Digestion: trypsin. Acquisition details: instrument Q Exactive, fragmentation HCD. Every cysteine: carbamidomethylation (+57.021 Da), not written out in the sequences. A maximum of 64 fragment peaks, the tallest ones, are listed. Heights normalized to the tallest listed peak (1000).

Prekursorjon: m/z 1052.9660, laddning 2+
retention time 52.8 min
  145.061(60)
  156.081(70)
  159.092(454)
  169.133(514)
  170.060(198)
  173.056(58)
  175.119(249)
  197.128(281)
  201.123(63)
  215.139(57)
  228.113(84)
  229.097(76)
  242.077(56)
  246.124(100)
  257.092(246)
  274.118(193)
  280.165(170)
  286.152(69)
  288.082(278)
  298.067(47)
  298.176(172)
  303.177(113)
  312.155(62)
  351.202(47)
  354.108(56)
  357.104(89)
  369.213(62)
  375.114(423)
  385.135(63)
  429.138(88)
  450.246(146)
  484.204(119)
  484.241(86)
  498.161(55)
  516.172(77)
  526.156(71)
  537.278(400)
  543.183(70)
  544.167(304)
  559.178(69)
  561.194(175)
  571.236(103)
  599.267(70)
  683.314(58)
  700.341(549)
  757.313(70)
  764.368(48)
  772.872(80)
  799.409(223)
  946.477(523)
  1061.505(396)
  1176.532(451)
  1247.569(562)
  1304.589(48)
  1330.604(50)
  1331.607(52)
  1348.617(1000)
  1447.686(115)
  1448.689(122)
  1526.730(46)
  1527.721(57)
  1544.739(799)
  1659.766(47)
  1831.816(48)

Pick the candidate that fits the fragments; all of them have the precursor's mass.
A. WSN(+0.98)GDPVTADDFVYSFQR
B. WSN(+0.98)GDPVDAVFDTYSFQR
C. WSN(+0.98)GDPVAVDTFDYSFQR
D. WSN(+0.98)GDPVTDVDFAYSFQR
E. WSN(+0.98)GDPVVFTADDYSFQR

A, WSN(+0.98)GDPVTADDFVYSFQR. Count of matched b and y ions: 19 for A, 14 for B, 14 for C, 15 for D and 14 for E.

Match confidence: 95%
Fragment assignments:
145.061	int N(+0.98)G-CO
159.092	imm W
169.133	int PV-CO
173.056	int N(+0.98)G
175.119	y1
197.128	int PV
201.123	int VT
246.124	a2
274.118	b2
280.165	int PVT-H2O
286.152	y2-NH3
288.082	int N(+0.98)GD
298.176	int PVT
303.177	y2
312.155	int DPV
369.213	int PVTA
375.114	int SN(+0.98)GD
385.135	int N(+0.98)GDP
429.138	b4-NH3
450.246	y3
484.241	int PVTAD
537.278	y4
543.183	b5-H2O
544.167	b5-NH3
561.194	b5
599.267	int PVTADD
683.314	y5-NH3
700.341	y5
757.313	b7
772.872	y13²⁺
799.409	y6
946.477	y7
1061.505	y8
1176.532	y9
1247.569	y10
1330.604	y11-H2O
1331.607	y11-H2O+i
1348.617	y11
1447.686	y12
1448.689	y12+i
1526.730	y13-H2O
1527.721	y13-NH3
1544.739	y13
1659.766	y14
1831.816	y16